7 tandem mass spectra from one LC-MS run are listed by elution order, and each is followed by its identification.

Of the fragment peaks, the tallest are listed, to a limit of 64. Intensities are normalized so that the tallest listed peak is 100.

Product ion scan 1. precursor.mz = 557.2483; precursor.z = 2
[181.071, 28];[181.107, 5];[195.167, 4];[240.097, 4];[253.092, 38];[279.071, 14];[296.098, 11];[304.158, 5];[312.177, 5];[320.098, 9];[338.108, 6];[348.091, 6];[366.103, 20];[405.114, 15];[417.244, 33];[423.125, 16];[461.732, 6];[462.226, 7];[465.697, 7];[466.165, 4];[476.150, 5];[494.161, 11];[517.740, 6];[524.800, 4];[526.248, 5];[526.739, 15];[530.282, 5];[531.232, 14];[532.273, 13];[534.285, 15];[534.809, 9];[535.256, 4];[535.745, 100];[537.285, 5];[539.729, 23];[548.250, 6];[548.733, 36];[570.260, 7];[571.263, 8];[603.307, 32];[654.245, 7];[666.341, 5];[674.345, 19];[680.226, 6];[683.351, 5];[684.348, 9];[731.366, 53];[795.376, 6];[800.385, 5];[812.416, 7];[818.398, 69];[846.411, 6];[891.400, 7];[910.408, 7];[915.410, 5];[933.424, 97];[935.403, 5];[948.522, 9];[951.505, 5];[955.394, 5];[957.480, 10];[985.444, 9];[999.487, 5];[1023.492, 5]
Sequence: [Carbamyl]-HDSGAADLER
Certainty: secure
Mods: carbamylation on the N-terminus
Backbone bonds with an ion: 8 of 9
Protein: Huntingtin-interacting protein K (HYPK, Q9NX55)
Location: 28-37
Species: Homo sapiens
Assigned peaks:
181.071 → b1
296.098 → b2
304.158 → y2
417.244 → y3
532.273 → y4
548.733 → precursor-17^2
603.307 → y5
674.345 → y6
731.366 → y7
800.385 → y8-18
818.398 → y8
915.410 → y9-18
933.424 → y9

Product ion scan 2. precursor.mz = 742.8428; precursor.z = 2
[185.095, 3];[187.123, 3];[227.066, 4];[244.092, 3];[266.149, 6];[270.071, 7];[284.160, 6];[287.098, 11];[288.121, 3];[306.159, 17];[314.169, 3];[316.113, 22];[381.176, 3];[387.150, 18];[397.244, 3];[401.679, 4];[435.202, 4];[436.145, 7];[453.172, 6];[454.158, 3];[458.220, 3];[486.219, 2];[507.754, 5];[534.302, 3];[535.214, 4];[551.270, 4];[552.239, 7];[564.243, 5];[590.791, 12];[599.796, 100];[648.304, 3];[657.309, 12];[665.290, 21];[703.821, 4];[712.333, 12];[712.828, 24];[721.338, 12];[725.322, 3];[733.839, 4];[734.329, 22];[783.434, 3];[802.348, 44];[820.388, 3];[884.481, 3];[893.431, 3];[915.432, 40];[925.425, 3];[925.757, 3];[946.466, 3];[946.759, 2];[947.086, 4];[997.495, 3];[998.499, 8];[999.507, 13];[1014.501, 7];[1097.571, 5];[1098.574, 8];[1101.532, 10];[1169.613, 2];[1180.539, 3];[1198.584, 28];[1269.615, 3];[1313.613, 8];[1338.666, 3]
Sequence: [Carbamyl]-QDPSVLHTEEMR
Certainty: secure
Mods: carbamylation on the N-terminus
Backbone bonds with an ion: 10 of 11
Assigned peaks:
266.149 → int PSV-18
270.071 → b2-17
284.160 → int PSV
287.098 → b2
306.159 → y2
397.244 → int PSVL
401.679 → y6^2
435.202 → y3
453.172 → b4-18
454.158 → b4-17
458.220 → y7^2
507.754 → y8^2
534.302 → int PSVLH
551.270 → y9^2
552.239 → b5-18
564.243 → y4
590.791 → y10-18^2
599.796 → y10^2
648.304 → y11-18^2
657.309 → y11^2
665.290 → y5
733.839 → precursor-18^2
734.329 → precursor-17^2
802.348 → y6
820.388 → b7
915.432 → y7
1014.501 → y8
1101.532 → y9
1198.584 → y10
1313.613 → y11

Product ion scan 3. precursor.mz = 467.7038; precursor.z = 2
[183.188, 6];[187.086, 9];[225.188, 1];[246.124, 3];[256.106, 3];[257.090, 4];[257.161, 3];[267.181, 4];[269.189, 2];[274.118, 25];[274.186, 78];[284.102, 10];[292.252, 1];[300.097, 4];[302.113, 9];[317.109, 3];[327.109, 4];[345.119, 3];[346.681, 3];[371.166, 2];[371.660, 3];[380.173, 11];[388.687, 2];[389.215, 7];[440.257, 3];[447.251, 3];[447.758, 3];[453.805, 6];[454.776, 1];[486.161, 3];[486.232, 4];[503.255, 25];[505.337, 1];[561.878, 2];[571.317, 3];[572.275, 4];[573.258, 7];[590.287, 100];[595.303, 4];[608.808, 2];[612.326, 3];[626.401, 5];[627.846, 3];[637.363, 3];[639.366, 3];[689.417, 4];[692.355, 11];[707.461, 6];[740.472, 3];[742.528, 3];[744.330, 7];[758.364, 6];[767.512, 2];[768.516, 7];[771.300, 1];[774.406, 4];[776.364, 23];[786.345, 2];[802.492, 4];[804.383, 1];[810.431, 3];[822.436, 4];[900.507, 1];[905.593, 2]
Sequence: [Carbamyl]-DWSNDVR
Certainty: secure
Mods: carbamylation on the N-terminus
Backbone bonds with an ion: 5 of 6
Protein: DNA-dependent protein kinase catalytic subunit (PRKDC, P78527)
Location: 3587-3593
Species: Homo sapiens
Assigned peaks:
246.124 → int WS-28
256.106 → int WS-18
257.161 → y2-17
274.118 → int WS
274.186 → y2
317.109 → int SND
327.109 → b2-18
345.119 → b2
380.173 → y6-17^2
388.687 → y6^2
389.215 → y3
486.232 → y4-17
503.255 → y4
572.275 → y5-18
573.258 → y5-17
590.287 → y5
776.364 → y6

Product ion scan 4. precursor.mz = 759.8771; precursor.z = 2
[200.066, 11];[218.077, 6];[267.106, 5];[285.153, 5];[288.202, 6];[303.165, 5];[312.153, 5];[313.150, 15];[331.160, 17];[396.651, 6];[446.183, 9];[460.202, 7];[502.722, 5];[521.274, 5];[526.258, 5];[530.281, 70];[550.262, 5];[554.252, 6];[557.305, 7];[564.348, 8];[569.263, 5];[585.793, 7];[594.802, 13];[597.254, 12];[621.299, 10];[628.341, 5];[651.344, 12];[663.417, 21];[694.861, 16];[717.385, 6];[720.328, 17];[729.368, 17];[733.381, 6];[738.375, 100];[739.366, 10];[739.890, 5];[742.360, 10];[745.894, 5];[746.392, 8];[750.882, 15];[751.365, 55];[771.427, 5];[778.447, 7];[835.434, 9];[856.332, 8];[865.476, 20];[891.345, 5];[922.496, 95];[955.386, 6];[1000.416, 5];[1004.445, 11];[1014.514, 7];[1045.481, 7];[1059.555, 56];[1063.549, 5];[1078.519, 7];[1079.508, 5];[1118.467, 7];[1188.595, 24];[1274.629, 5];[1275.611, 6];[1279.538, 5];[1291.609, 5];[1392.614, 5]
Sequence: [Carbamyl]-SSLEHGSDVYLLR
Certainty: secure
Mods: carbamylation on the N-terminus
Backbone bonds with an ion: 11 of 12
Protein: General transcription factor II-I repeat domain-containing protein 1 (GTF2IRD1, Q9UHL9)
Location: 117-129
Species: Homo sapiens
Assigned peaks:
200.066 → b2-18
218.077 → b2
267.106 → int EH
288.202 → y2
303.165 → a3
313.150 → b3-18
331.160 → b3
460.202 → b4
521.274 → y9-18^2
530.281 → y9^2
564.348 → y4
585.793 → y10-18^2
594.802 → y10^2
651.344 → y11^2
663.417 → y5
694.861 → y12^2
751.365 → precursor-17^2
778.447 → y6
865.476 → y7
922.496 → y8
1059.555 → y9
1118.467 → b10
1188.595 → y10

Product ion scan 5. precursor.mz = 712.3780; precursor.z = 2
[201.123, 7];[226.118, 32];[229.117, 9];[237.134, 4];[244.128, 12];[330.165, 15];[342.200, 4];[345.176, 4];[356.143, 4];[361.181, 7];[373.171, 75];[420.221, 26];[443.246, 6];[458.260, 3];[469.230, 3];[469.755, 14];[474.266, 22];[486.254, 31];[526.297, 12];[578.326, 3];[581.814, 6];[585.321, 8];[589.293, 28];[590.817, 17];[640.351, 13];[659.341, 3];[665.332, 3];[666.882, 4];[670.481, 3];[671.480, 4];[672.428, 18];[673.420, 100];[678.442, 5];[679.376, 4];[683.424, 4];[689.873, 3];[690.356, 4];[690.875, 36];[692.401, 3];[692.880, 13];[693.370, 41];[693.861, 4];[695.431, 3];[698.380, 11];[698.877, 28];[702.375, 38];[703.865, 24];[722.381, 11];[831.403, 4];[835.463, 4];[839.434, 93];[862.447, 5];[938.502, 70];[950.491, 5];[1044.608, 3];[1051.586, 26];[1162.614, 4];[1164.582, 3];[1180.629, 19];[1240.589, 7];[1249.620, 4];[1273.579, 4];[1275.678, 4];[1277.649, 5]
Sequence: [Carbamyl]-TVEIVHIDIADR
Certainty: secure
Mods: carbamylation on the N-terminus
Backbone bonds with an ion: 9 of 11
Protein: Phosphatidylinositol transfer protein beta isoform (PITPNB, P48739)
Location: 135-146
Species: Homo sapiens
Assigned peaks:
201.123 → int VE-28
226.118 → b2-18
229.117 → int VE
237.134 → int VH
244.128 → b2
342.200 → int VEI
345.176 → a3
361.181 → y3
373.171 → b3
420.221 → y7^2
458.260 → a4
469.755 → y8^2
474.266 → y4
486.254 → b4
526.297 → y9^2
581.814 → y10-18^2
585.321 → b5
589.293 → y5
590.817 → y10^2
640.351 → y11^2
702.375 → y6
703.865 → precursor-17^2
722.381 → b6
835.463 → b7
839.434 → y7
938.502 → y8
950.491 → b8
1051.586 → y9
1162.614 → y10-18
1180.629 → y10

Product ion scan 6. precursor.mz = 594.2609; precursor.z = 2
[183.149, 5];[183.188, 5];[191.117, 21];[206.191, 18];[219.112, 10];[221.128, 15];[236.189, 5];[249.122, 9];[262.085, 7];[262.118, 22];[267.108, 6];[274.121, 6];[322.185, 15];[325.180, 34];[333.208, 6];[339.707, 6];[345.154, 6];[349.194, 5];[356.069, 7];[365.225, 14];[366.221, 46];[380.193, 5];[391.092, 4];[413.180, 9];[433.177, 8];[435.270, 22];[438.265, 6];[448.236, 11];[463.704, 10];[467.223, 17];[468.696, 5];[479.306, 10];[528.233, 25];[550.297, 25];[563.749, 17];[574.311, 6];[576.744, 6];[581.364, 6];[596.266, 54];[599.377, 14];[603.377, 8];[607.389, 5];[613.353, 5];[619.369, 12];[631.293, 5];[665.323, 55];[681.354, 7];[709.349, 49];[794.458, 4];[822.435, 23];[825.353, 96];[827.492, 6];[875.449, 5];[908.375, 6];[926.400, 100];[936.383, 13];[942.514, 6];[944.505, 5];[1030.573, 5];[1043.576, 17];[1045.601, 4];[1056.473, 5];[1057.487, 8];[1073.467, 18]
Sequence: [Carbamyl]-AFTC[Carbamidomethyl]DDLFR
Certainty: secure
Mods: carbamylation on the N-terminus and carbamidomethylation on C4
Backbone bonds with an ion: 7 of 8
Protein: N-alpha-acetyltransferase 20 (NAA20, P61599)
Location: 6-14
Species: Homo sapiens
Assigned peaks:
221.128 → int FT-28
249.122 → int FT
262.085 → int TC[Carbamidomethyl]
262.118 → b2
322.185 → y2
345.154 → b3-18
391.092 → int C[Carbamidomethyl]DD
413.180 → y6^2
435.270 → y3
463.704 → y7^2
528.233 → y8-18^2
550.297 → y4
665.323 → y5
825.353 → y6
926.400 → y7
1073.467 → y8

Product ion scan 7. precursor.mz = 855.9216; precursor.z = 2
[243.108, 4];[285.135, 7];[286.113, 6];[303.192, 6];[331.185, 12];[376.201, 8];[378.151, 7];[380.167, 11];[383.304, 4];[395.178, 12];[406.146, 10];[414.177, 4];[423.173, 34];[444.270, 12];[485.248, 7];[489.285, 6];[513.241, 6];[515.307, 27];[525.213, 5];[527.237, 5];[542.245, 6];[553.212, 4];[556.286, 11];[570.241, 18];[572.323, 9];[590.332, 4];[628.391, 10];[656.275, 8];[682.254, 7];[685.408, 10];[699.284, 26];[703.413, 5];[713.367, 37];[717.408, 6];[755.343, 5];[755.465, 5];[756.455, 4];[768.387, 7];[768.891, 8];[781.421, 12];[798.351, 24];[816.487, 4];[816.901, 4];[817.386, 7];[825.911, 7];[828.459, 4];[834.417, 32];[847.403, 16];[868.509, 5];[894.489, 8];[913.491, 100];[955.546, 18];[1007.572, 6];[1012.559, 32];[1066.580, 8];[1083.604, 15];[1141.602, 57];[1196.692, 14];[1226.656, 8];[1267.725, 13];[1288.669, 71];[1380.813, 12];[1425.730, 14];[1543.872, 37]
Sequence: [Carbamyl]-NQHFEVPFIAFYR
Certainty: secure
Mods: carbamylation on the N-terminus
Backbone bonds with an ion: 7 of 12
Protein: Transcription elongation factor SPT6 (SUPT6H, Q7KZ85)
Location: 368-380
Species: Homo sapiens
Assigned peaks:
285.135 → int HF
286.113 → b2
395.178 → a3
406.146 → b3-17
414.177 → int HFE
423.173 → b3
485.248 → y3
513.241 → int HFEV
542.245 → a4
553.212 → b4-17
556.286 → y4
570.241 → b4
682.254 → b5-17
699.284 → b5
713.367 → y11^2
768.387 → y12-18^2
768.891 → y12-18^2 isotope
798.351 → b6
847.403 → precursor-17^2
913.491 → y7
1012.559 → y8
1141.602 → y9
1288.669 → y10
1425.730 → y11

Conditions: Species of origin: Homo sapiens. Recorded for this sample: strain: BT-474; material: cultured breast cancer cells; extract: full proteome, hydrophilic strong anion exchange fractionation; fraction: 14. Cleavage enzyme: trypsin. Fragment ions were generated by HCD.